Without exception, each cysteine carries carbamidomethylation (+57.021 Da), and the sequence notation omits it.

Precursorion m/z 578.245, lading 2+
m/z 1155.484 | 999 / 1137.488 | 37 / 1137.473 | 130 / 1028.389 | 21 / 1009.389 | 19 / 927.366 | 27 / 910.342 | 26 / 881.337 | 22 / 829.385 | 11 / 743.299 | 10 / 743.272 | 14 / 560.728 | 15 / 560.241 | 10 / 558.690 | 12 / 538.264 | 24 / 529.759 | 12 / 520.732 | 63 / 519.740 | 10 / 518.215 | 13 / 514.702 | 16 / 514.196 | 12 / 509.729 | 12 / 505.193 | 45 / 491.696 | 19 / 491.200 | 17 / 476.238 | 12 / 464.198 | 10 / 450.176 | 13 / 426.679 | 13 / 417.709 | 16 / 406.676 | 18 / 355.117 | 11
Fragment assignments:
406.68	y5++
927.37	y6 +D
464.20	y6++
520.73	y7++ +I
743.27	b5
1009.39	b7 +HE
505.19	b7++
910.34	y6-NH3
1155.48	prec
First choice: DIDRY(ph)HEK
Posterior probability: 0.90
Monoisotopic mass: 1154.4758 Da | Matched intensity: 72% | Cleavages seen: 5 of 7 | Source protein: Tetratricopeptide repeat protein 14 (TTC14, Q96N46) | Observed mass: 1154.475 Da | Residues whose order the peaks leave open: R4-Y5, H6-E7

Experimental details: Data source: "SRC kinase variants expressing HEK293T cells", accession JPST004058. Species sampled: Homo sapiens. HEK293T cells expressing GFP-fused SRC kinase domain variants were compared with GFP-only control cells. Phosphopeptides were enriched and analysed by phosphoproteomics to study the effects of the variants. Recorded for this sample: strain: HEK293T; material: cell lysate; extract: TiO2 phosphopeptide enrichment. The digesting enzyme was trypsin.